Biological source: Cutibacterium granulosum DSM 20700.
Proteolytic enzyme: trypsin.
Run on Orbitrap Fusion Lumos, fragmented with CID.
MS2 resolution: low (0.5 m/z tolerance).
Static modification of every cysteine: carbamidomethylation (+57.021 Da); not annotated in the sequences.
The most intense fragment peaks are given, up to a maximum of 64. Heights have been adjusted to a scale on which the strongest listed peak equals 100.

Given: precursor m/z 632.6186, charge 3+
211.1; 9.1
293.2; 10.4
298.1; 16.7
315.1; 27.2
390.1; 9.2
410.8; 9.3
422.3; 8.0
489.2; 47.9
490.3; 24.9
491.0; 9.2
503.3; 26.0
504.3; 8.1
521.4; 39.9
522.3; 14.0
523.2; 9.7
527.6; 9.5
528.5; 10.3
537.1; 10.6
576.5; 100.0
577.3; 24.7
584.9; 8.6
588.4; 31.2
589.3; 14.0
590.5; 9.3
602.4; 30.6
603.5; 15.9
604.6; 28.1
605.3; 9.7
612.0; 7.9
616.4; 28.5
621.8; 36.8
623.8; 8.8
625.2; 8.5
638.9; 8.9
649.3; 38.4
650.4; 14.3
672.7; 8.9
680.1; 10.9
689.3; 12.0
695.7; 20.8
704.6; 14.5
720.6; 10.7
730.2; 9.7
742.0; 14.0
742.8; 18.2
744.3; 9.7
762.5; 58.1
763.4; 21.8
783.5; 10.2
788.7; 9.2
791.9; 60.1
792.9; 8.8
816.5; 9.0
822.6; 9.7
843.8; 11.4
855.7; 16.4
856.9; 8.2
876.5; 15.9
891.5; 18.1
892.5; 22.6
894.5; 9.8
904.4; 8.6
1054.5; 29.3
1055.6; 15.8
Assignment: WQVCDSHEAFVDFAGK [firm]
Explained intensity: 17%
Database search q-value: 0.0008
Protein match: N5-carboxyaminoimidazole ribonucleotide synthase (purK, A0A9X5LV30)
Taxon: Cutibacterium granulosum
Residues the ladder does not order: C4-D5, S6-E8, F10-V11, F13-K16
Annotated peaks: 315.1 = b2 | 422.3 = y4 | 521.4 = b8 2+ | 537.1 = y5 | 604.6 = y11 2+ | 621.8 = b10-H2O 2+ | 689.3 = b5 | 742.0 = y13 2+ | 783.5 = y7 | 855.7 = y15 2+